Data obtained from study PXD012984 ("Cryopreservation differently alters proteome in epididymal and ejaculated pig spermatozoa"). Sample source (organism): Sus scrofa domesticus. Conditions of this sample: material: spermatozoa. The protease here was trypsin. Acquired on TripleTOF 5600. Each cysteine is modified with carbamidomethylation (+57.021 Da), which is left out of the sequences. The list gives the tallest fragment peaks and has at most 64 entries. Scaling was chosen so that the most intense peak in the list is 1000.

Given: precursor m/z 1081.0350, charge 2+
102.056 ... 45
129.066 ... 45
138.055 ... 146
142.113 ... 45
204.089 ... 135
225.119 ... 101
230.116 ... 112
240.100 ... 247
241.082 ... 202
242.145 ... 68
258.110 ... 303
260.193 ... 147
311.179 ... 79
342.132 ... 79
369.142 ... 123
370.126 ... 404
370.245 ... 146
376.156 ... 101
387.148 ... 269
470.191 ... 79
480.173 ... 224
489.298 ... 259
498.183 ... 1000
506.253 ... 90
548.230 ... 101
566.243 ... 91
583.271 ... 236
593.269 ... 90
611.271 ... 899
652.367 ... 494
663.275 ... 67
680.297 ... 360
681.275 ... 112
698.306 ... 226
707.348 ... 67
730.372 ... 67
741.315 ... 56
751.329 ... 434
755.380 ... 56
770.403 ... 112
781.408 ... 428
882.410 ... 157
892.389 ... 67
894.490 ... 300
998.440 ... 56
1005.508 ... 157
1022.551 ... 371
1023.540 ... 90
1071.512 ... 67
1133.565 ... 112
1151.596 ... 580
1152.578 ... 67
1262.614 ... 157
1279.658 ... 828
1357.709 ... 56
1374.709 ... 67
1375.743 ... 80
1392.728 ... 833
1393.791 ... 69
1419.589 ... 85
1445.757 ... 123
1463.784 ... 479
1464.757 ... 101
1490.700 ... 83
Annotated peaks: 260.193 = y_2, 489.298 = y_4, 652.367 = y_5, 781.408 = y_6, 894.490 = y_7, 1022.551 = y_8, 1151.596 = y_9, 1279.658 = y_10, 1392.728 = y_11, 1463.784 = y_12, 241.082 = b_2, 370.126 = b_3, 498.183 = b_4, 611.271 = b_5, 698.306 = b_6, 882.410 = b_8, 370.245 = y_3-H2O, 1005.508 = y_8-NH3, 1133.565 = y_9-H2O, 1262.614 = y_10-NH3, 1374.709 = y_11-H2O, 1445.757 = y_12-H2O, 480.173 = b_4-H2O, 680.297 = b_6-H2O, 681.275 = b_6-NH3, 751.329 = b_7-H2O, 342.132 = a_3, 470.191 = a_4, 583.271 = a_5, 230.116 = TQ internal, 240.100 = EQ-H2O internal, 258.110 = EQ internal, 102.056 = imm. E
Suggested sequence: (pyro)-QEEQLSALQEQLEYTQLK
Probability correct: 0.99
Lower-ranked matches: none found
Molecular formula: C94H149N23O35; Intensity explained: 80%; Bond coverage: 14 of 17; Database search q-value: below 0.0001; Protein's organism: Sus scrofa